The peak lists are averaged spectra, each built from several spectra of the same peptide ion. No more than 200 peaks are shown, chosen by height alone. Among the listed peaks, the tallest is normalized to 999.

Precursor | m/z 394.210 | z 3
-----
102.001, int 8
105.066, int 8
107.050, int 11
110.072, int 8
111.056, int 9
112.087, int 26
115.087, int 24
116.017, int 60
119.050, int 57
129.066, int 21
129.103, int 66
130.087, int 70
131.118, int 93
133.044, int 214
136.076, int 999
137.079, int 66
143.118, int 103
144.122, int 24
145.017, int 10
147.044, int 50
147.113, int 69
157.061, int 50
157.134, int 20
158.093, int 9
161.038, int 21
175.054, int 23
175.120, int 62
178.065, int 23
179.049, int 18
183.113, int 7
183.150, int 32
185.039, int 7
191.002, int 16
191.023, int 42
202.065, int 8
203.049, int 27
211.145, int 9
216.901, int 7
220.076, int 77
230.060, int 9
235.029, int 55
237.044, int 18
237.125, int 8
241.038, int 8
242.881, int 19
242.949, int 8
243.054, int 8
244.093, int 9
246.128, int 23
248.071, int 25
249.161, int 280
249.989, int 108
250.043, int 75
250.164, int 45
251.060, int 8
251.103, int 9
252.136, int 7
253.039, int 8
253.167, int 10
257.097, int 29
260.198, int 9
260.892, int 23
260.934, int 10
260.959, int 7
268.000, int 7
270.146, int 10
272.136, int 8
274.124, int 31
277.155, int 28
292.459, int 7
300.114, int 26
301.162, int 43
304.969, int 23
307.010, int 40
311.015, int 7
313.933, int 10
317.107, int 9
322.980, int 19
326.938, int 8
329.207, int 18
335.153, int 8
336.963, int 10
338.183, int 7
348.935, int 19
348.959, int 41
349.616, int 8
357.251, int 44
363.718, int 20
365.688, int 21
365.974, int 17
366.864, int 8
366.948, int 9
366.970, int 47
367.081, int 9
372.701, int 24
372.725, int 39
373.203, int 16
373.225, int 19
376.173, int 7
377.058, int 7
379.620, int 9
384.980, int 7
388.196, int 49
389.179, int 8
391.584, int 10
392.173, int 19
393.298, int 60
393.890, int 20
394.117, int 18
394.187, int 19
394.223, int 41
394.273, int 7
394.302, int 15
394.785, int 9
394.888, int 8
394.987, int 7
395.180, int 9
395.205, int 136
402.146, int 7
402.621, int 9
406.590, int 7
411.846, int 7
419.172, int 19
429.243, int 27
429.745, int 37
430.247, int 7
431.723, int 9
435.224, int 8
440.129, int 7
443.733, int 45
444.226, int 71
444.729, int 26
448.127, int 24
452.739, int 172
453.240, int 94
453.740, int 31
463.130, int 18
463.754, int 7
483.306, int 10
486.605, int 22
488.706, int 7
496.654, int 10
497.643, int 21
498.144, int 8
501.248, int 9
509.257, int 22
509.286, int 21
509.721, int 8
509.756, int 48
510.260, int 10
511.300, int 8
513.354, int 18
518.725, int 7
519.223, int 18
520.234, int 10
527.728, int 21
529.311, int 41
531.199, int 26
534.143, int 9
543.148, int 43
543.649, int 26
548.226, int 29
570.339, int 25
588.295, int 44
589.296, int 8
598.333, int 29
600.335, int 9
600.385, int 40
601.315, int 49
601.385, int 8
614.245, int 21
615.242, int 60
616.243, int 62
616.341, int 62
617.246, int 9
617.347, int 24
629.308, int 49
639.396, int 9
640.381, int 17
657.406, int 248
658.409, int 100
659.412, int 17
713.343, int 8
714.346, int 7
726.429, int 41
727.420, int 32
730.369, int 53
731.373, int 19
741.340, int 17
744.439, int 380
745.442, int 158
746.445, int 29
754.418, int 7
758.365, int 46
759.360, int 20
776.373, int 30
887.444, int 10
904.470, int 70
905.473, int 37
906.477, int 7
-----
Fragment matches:
147.113	y1 +K
260.198	y2 +L
357.251	y3 +P
513.354	y4 +R
600.385	y5 +S
657.406	y6 +G
329.207	y6++
744.439	y7 +S
372.725	y7++
904.470	y8 +C(cam)
452.739	y8++
509.286	y9++ +L
277.155	b2 +YL
129.103	y1-H2O
130.087	y1-NH3
639.396	y6-H2O
640.381	y6-NH3
726.429	y7-H2O
363.718	y7-H2O++
887.444	y8-NH3
443.733	y8-H2O++
444.226	y8-NH3++
419.172	b3-H2O
249.161	a2
183.150	internal-PL-CO
211.145	internal-PL
220.076	internal-C(cam)S-CO
230.060	internal-C(cam)S-H2O
246.128	internal-LC(cam)-CO
248.071	internal-C(cam)S
274.124	internal-LC(cam)
301.162	internal-GSR
388.196	internal-SGSR
112.087	Imm-R-NH3
133.044	Imm-C(cam)
136.076	Imm-Y
137.079	Imm-Y isotope
250.164	a2 isotope
373.225	y7++ isotope
444.729	y8-NH3++ isotope
453.240	y8++ isotope
453.740	y8++ 2nd isotope
601.385	y5 isotope
658.409	y6 isotope
659.412	y6 2nd isotope
727.420	y7-H2O isotope
745.442	y7 isotope
746.445	y7 2nd isotope
905.473	y8 isotope
906.477	y8 2nd isotope
Peptide: YLC(cam)SGSRPLK
Probability: 99%
Chemical formula: C51H85N15O15S; Calculated mass: 1179.6070 Da; Share of listed intensity explained: 55%; Bond coverage: 9 of 9; Residues whose order the peaks leave open: none

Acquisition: This one is from Homo sapiens. Dissociation method: HCD.